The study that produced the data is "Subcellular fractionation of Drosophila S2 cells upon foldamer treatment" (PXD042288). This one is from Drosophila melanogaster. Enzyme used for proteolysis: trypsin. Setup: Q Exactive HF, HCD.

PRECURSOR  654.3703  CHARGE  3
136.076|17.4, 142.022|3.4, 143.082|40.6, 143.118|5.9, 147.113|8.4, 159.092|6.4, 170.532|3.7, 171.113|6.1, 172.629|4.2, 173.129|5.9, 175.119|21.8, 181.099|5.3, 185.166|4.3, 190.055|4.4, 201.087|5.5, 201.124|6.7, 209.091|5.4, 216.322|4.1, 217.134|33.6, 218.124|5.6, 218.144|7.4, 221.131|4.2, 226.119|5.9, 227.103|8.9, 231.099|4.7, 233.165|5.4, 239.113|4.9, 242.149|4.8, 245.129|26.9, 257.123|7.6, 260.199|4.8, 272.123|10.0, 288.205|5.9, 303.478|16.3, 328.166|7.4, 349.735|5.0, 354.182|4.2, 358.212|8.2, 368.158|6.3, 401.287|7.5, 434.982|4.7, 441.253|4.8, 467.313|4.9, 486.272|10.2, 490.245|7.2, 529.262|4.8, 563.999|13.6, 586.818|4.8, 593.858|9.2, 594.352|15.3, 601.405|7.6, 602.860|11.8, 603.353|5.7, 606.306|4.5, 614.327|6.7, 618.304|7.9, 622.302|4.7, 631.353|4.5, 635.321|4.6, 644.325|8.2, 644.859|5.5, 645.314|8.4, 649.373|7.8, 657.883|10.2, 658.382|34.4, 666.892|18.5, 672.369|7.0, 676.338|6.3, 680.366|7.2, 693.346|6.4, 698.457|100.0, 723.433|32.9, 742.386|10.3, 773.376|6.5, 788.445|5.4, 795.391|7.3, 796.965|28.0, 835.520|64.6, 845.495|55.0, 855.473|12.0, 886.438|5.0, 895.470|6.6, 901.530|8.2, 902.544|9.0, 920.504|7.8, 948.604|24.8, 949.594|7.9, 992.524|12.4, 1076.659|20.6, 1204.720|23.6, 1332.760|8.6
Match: AAEPFLQQQIHPTVIIR
Estimated probability: 0.99
Molecular formula: C90H145N25O24 | Share of listed intensity explained: 66% | Cleavages seen: 14 of 16 | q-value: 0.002 | Source protein: T-complex protein 1 subunit gamma (CCT3, P48605) | Location: 109-125 | Species: Drosophila melanogaster | Neutral mass: 1960.089 Da | Cleavage: one end was not made by the enzyme | Residues whose order the peaks leave open: T13-V14
Peaks accounted for:
- b2, 143.082
- internal TV-CO, 173.129
- y1, 175.119
- internal AE, 201.087
- internal TV, 201.124
- internal EP-H2O, 209.091
- internal PF-CO, 217.134
- internal EP, 227.103
- internal LQ, 242.149
- internal PF, 245.129
- internal QQ, 257.123
- b3, 272.123
- y2, 288.205
- y6²⁺, 349.735
- internal PFL, 358.212
- y3, 401.287
- internal PFLQ, 486.272
- y14³⁺, 563.999
- y10-H2O²⁺, 593.858
- y10-NH3²⁺, 594.352
- y5, 601.405
- y10²⁺, 602.860
- internal PFLQQ, 614.327
- y11-H2O²⁺, 657.883
- y11-NH3²⁺, 658.382
- y11²⁺, 666.892
- y6, 698.457
- y12²⁺, 723.433
- internal PFLQQQ, 742.386
- y13²⁺, 796.965
- y7, 835.520
- y14²⁺, 845.495
- y8, 948.604
- y9, 1076.659
- y10, 1204.720